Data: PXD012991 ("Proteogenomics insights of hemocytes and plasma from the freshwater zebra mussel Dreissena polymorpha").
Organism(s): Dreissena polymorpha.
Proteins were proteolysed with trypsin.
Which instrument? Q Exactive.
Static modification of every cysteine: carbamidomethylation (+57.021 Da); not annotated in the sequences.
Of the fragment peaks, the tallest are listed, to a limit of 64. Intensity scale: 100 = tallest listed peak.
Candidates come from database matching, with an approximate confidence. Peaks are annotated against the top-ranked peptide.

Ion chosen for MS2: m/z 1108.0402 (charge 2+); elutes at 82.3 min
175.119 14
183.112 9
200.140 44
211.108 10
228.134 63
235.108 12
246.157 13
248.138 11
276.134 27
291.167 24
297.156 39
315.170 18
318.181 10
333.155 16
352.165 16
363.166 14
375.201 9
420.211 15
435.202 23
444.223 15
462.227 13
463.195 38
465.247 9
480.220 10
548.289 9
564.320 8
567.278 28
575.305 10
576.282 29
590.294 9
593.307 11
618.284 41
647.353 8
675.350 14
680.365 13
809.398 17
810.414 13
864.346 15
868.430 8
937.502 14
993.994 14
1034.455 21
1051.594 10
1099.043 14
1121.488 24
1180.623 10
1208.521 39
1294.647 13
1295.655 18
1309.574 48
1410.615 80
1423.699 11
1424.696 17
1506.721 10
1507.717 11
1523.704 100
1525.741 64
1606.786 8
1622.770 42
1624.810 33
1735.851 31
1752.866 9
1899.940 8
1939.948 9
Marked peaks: y14 (1523.70), y13 (1410.62), y12 (1309.57), y15 (1622.77), y5 (618.28), y11 (1208.52), b4-NH3 (463.20), y16 (1735.85), b5-NH3 (576.28), b2 (276.13), y10 (1121.49), y9 (1034.46), internal-FGF (352.17), b3 (333.16), y7 (864.35), y1 (175.12), prec-H2O++ (1099.04), b6-NH3 (675.35), y2 (246.16), b5 (593.31), a2 (248.14), internal-GFL (318.18), b4 (480.22), y3 (375.20), y18 (1939.95), internal-FGFL (465.25), y16++ (868.43)
Putative IDs:
- QFGFLVLTTSSGIMDNEEAR (prob. 99%)
Calculated monoisotopic mass: 2214.0627 Da
Intensity explained: 51%
Bonds covered: 15 of 19
Protein match: 40S ribosomal protein S15a (DPMN_024297, A0A9D4LNM8)
Organism: Dreissena polymorpha
Order taken from the database: Q1-F2, G12-I13, M14-D15, N16-E17
Further peaks fit a co-eluting peptide: NLSFQVTEDELKEIFEGSK [z=2] - b2 (228.13), y3 (291.17), y4 (420.21), y5 (567.28), b5 (590.29), y6 (680.37), y7 (809.40), y8 (937.50), y11 (1294.65), y12 (1423.70)